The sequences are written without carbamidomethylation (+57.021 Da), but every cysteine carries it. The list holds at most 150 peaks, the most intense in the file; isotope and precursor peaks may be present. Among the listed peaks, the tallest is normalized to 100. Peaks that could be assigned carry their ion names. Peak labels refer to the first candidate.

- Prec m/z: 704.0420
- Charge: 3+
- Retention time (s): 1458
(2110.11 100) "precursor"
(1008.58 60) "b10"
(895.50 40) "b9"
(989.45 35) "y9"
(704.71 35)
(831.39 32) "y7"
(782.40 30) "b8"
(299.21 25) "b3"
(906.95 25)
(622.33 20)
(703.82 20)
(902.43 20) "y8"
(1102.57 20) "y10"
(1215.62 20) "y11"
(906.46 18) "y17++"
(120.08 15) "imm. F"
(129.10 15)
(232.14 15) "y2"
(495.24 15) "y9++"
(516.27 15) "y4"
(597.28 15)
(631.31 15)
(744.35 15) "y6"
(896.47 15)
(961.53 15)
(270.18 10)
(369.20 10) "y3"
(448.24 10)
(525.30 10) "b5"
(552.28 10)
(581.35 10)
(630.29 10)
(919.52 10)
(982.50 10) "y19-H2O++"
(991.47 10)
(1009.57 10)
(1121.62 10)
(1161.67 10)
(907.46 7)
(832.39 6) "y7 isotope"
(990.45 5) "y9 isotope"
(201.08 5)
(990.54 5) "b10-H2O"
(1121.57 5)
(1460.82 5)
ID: KGIPEGEAIILSASNNFHGR
P(correct): 0.99
PTMs: none
Monoisotopic mass: 2109.0967 Da
Explained intensity: 64%
Bond coverage: 12 of 19
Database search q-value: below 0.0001

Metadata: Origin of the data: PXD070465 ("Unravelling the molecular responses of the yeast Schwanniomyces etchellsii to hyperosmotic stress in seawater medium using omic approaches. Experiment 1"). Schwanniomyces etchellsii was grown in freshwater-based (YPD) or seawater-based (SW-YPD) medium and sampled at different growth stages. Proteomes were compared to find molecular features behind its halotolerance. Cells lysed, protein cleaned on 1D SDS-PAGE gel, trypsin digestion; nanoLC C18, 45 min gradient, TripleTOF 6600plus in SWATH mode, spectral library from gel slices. Conditions of this sample: organism: Schwanniomyces etchellsii; strain: CECT 11406; material: yeast cells. The proteins underwent trypsin digestion. Spectrometer: TripleTOF 6600+.